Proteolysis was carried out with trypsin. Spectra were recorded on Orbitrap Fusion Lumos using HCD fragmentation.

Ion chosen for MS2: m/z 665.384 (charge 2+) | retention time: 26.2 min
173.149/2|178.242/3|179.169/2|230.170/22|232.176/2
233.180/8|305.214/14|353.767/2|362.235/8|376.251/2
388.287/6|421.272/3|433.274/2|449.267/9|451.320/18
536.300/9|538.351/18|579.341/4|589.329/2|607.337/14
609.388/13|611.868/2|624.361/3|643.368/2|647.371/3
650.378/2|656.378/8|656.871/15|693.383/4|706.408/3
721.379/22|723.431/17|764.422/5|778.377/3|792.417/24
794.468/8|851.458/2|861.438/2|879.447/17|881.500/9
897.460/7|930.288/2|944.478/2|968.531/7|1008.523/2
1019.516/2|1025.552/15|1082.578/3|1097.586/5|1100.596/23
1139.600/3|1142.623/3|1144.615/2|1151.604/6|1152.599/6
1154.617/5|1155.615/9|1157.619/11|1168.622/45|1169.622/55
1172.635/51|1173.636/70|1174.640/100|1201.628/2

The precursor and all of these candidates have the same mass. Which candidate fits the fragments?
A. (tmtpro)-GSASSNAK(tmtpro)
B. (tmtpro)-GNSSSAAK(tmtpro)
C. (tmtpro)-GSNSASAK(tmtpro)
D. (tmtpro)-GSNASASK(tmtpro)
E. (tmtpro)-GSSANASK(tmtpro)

It's E: (tmtpro)-GSSANASK(tmtpro). Matched b and y fragment ions: 8 for A, 4 for B, 8 for C, 10 for D and 14 for E.

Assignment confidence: firm
Fragment assignments: 305.214 -> whole tag | 362.235 -> b1 | 421.272 -> a2 | 449.267 -> b2 | 451.320 -> y1 | 536.300 -> b3 | 538.351 -> y2 | 579.341 -> a4 | 589.329 -> b4-H2O | 607.337 -> b4 | 609.388 -> y3 | 656.378 -> precursor-H2O^2+ | 656.871 -> precursor-NH3^2+ | 693.383 -> a5 | 706.408 -> y4-NH3 | 721.379 -> b5 | 723.431 -> y4 | 764.422 -> a6 | 792.417 -> b6 | 794.468 -> y5 | 851.458 -> a7 | 861.438 -> b7-H2O | 879.447 -> b7 | 881.500 -> y6 | 968.531 -> y7